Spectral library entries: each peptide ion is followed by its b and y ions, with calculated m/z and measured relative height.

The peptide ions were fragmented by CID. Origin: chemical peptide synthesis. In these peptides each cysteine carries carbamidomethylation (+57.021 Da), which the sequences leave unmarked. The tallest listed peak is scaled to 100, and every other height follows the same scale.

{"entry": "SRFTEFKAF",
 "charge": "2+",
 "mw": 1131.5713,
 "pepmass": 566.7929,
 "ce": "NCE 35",
 "mz": [166.086, 237.123, 244.140, 365.218, 391.209, 448.735, 484.253, 492.257, 512.287, 523.277, 621.299, 641.329, 768.367, 889.445, 896.462, 967.500],
 "intensity": [4, 10, 2, 7, 1, 8, 100, 5, 13, 2, 32, 1, 50, 1, 33, 2],
 "annotation": ["y1", "y2", "b2", "y3", "b3", "b7++", "b8++", "b4", "y4", "y8++", "b5", "y5", "b6", "y7", "b7", "b8"]}

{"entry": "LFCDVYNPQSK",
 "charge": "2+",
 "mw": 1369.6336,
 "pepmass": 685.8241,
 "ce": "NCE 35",
 "mz": [234.145, 261.160, 362.203, 421.190, 459.256, 475.733, 536.217, 555.748, 573.299, 629.282, 635.286, 736.362, 798.349, 835.431, 912.392, 950.458, 1110.488, 1137.503, 1224.535],
 "intensity": [4, 8, 1, 12, 62, 2, 11, 73, 49, 13, 39, 100, 25, 19, 27, 37, 46, 6, 4],
 "annotation": ["y2", "b2", "y3", "b3", "y4", "y8++", "b4", "y9++", "y5", "y10++", "b5", "y6", "b6", "y7", "b7", "y8", "y9", "b9", "b10"]}

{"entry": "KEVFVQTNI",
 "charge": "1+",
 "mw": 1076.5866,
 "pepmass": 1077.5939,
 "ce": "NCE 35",
 "mz": [357.213, 475.251, 504.282, 574.320, 603.350, 721.388, 731.409, 820.456, 832.456, 946.499, 949.499],
 "intensity": [19, 21, 32, 9, 98, 14, 78, 8, 100, 99, 7],
 "annotation": ["b3", "y4", "b4", "y5", "b5", "y6", "b6", "y7", "b7", "b8", "y8"]}

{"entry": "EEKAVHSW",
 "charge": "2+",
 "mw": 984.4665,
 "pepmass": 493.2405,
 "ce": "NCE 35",
 "mz": [205.097, 292.129, 391.196, 429.188, 694.352],
 "intensity": [33, 100, 67, 100, 33],
 "annotation": ["y1", "y2", "b7++", "y3", "b6"]}

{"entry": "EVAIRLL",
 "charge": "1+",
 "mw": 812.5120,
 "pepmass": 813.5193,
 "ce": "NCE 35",
 "mz": [300.155, 401.287, 413.239, 514.371, 569.341, 585.408, 682.425, 684.477],
 "intensity": [10, 4, 6, 7, 83, 8, 38, 100],
 "annotation": ["b3", "y3", "b4", "y4", "b5", "y5", "b6", "y6"]}

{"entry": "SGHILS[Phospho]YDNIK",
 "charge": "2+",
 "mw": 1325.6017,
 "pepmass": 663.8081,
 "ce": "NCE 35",
 "mz": [254.648, 260.197, 282.120, 326.669, 338.147, 374.240, 395.204, 410.168, 419.678, 466.710, 477.192, 489.267, 508.288, 523.252, 534.213, 590.755, 591.781, 620.292, 652.330, 675.286, 819.328, 838.349, 932.412, 953.376, 1045.497, 1067.419, 1180.503],
 "intensity": [3, 11, 42, 6, 9, 31, 45, 4, 13, 6, 4, 27, 45, 5, 37, 14, 100, 22, 46, 2, 29, 7, 31, 20, 17, 13, 16],
 "annotation": ["b5++", "y2", "b3", "y5++", "b6++", "y3", "b4", "y6++", "b7++", "y7++", "b8++", "y4", "b5", "y8++", "b9++", "b10++", "y9++", "y10++", "y5", "b6", "y6", "b7", "y7", "b8", "y8", "b9", "b10"]}

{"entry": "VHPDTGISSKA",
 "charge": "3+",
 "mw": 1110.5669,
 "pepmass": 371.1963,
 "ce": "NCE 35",
 "mz": [196.611, 218.150, 237.135, 253.153, 275.635, 281.663, 304.145, 305.182, 332.187, 360.687, 392.214, 404.203, 438.227, 447.719, 505.298, 506.757, 511.767, 550.262, 607.283, 720.367],
 "intensity": [13, 1, 5, 10, 2, 3, 7, 11, 2, 50, 100, 10, 4, 1, 5, 2, 2, 3, 44, 7],
 "annotation": ["y4++", "y2", "b2", "y5++", "b5++", "y6++", "b6++", "y3", "y7++", "b7++", "y4", "b8++", "y9++", "b9++", "y5", "y10++", "b10++", "b5", "b6", "b7"]}

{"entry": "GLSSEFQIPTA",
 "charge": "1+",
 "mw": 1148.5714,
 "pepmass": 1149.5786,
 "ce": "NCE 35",
 "mz": [474.219, 621.288, 749.346, 862.430, 959.483, 1060.531],
 "intensity": [2, 1, 6, 100, 2, 5],
 "annotation": ["b5", "b6", "b7", "b8", "b9", "b10"]}

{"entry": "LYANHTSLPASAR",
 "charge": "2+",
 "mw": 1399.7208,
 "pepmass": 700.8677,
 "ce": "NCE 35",
 "mz": [246.156, 277.155, 333.188, 348.192, 401.725, 404.225, 462.235, 470.254, 499.259, 501.278, 527.275, 534.777, 562.794, 599.294, 613.812, 614.362, 644.326, 787.373, 802.442, 900.457, 939.501, 997.510, 1053.544, 1068.547, 1124.581, 1155.579, 1226.616, 1287.644],
 "intensity": [2, 7, 3, 3, 2, 2, 4, 15, 3, 100, 18, 2, 43, 32, 6, 21, 36, 9, 93, 33, 39, 2, 9, 3, 11, 1, 7, 3],
 "annotation": ["y2", "b2", "y3", "b3", "y8++", "y4", "b4", "y9++", "b9++", "y5", "y10++", "b10++", "y11++", "b5", "b12++", "y6", "y12++", "b7", "y8", "b8", "y9", "b9", "y10", "b10", "y11", "b11", "b12", "y12"]}

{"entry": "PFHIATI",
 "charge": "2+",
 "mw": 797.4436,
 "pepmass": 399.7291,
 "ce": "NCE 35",
 "mz": [132.102, 233.150, 245.128, 248.139, 277.668, 283.658, 304.187, 334.182, 351.203, 382.187, 417.271, 495.271, 554.330, 566.309, 667.356, 701.398],
 "intensity": [21, 80, 2, 1, 1, 19, 21, 99, 1, 46, 3, 45, 3, 100, 66, 4],
 "annotation": ["y1", "y2", "b2", "b4++", "y5++", "b5++", "y3", "b6++", "y6++", "b3", "y4", "b4", "y5", "b5", "b6", "y6"]}